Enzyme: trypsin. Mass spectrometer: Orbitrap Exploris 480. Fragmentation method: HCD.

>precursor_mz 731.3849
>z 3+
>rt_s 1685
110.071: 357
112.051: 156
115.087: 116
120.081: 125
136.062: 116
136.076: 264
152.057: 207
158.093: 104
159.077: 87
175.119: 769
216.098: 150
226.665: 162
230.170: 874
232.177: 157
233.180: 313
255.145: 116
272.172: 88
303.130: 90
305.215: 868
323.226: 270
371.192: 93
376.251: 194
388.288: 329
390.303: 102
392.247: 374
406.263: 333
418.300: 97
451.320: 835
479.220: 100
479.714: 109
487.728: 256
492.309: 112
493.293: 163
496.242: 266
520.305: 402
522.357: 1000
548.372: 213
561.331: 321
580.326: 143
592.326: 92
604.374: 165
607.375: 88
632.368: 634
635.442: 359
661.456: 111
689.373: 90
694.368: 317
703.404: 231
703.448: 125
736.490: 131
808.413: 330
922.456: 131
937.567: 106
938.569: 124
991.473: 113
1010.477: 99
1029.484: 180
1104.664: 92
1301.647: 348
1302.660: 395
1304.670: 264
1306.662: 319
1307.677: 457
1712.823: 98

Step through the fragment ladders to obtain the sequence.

The 3+ precursor ion, m/z 731.3849, has neutral mass 2191.133 Da.

Reading from the C-terminal end, the y series starts at water plus a proton (19.018):
y1 451.320: +432.302 = K(+304.21)
y2 522.357: +71.037 = A
y3 635.442: +113.085 = L/I
y4 736.490: +101.048 = T
y6 937.567: +201.077 = maybe N + S; order not shown
Last y -> MH+ (whole peptide): 1254.57 = a gap that this step does not resolve

b series | from N-terminus | start H+ (1.007):
b1 406.263: +405.256 = T with the terminal +304.21
b2 493.293: +87.030 = S
b3 580.326: +87.033 = S
b4 694.368: +114.042 = N
b5 808.413: +114.045 = N
b6 922.456: +114.043 = N

The complement of y 937.567 lies 333.12 from b 922.456: maybe M(+15.99) + W; order not shown

Together the steps give (tmtpro)-TSSNNN[gap 333.12][gap 201.077]TLAK(tmtpro), with each open stretch written as its mass. I and L are not distinguished.

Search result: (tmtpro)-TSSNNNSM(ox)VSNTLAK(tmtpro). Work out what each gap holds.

333.12 = SM(ox)V (calculated 333.136)
201.077 = SN (calculated 201.075)
Calculated mass 2191.140 Da; observed 2191.133 Da.

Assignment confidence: 0.99
What each peak is:
- 303.130: internal SNT
- 305.215: tag ion
- 406.263: b1
- 451.320: y1
- 493.293: b2
- 522.357: y2
- 580.326: b3
- 635.442: y3
- 694.368: b4
- 736.490: y4
- 808.413: b5
- 922.456: b6
- 937.567: y6
- 938.569: y6+i
- 991.473: b7-H2O